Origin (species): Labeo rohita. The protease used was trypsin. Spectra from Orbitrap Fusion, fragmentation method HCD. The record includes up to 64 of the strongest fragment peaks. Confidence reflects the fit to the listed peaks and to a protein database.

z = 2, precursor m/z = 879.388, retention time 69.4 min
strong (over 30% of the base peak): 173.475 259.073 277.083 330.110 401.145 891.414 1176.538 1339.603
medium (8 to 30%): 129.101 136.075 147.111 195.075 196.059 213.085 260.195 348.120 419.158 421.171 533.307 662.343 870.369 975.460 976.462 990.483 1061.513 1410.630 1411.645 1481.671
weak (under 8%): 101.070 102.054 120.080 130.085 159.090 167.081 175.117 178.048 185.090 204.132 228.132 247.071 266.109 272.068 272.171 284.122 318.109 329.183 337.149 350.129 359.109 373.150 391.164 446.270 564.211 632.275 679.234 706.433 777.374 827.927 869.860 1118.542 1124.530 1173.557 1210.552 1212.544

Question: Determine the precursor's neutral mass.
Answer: 1756.761 Da [(m/z − 1.00728) × 2].

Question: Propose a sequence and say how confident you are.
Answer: EM(+15.99)AAYDAVNDESWLK (high, 99%)

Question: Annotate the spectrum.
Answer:
- b3-H2O, 330.110
- b4-H2O, 401.145
- y10, 1176.538
- y11, 1339.603
- b2-H2O, 259.073
- y7, 891.414
- b2, 277.083
- b3, 348.120
- y8, 990.483
- y9, 1061.513
- imm(Y), 136.075
- y13, 1481.671
- parent-H2O(2+), 870.369
- y12 M+1, 1411.645
- b2-CH4SO, 213.085
- y5, 662.343
- b4, 419.158
- y4, 533.307
- y12, 1410.630
- y1, 147.111
- y1-H2O, 129.101
- y2, 260.195
- int AAYD, 421.171
- a1, 102.054
- b3-CH4SO, 284.122
- y3, 446.270
- b5-H2O, 564.211
- b6-H2O, 679.234
- y6, 777.374
- imm(W), 159.090
- a4, 391.164
- int AYD, 350.129
- y1-NH3, 130.085